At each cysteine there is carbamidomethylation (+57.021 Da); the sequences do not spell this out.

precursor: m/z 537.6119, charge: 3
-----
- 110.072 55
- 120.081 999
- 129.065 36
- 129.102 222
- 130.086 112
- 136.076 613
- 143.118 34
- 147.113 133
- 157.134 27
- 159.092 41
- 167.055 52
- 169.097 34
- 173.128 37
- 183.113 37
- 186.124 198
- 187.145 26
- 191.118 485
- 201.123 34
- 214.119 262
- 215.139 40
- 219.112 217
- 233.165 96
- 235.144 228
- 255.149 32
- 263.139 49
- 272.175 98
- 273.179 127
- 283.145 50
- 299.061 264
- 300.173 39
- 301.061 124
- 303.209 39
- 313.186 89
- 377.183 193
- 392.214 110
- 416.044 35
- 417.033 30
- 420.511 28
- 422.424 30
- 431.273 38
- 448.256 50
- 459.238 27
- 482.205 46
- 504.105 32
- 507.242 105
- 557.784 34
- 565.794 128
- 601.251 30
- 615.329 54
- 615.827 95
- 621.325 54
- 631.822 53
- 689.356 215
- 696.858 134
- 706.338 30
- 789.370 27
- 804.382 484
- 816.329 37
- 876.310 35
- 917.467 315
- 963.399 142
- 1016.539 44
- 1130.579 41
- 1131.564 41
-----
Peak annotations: 120.081 = F immonium, 129.102 = y1-H2O, 130.086 = y1-NH3, 136.076 = Y immonium, 147.113 = y1, 186.124 = VN-CO internal, 191.118 = a2, 214.119 = VN internal, 219.112 = b2, 235.144 = YV-CO internal, 263.139 = YV internal, 303.209 = y2, 313.186 = VNV internal, 377.183 = YVN internal, 431.273 = y3, 459.238 = y7 2+, 565.794 = y9 2+, 615.329 = y10 2+, 689.356 = y5, 696.858 = y11 2+, 804.382 = y6, 917.467 = y7, 1016.539 = y8, 1130.579 = y9
Proposed sequence: AFYVNVLN[Deamidated]EEQRK
Estimated probability: 0.99
PTMs: deamidation on N8; Elemental formula: C72H111N19O23; Theoretical neutral mass: 1609.8100 Da; Explained intensity: 70%; Backbone bonds with an ion: 10 of 12; Protein: Catalase (CAT, P04040); Observed mass: 1609.814 Da

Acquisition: Sample from Homo sapiens. The sample: method: Q Exactive, LC-MS/MS. enzyme=trypsin. MS2 fragmentation method: HCD.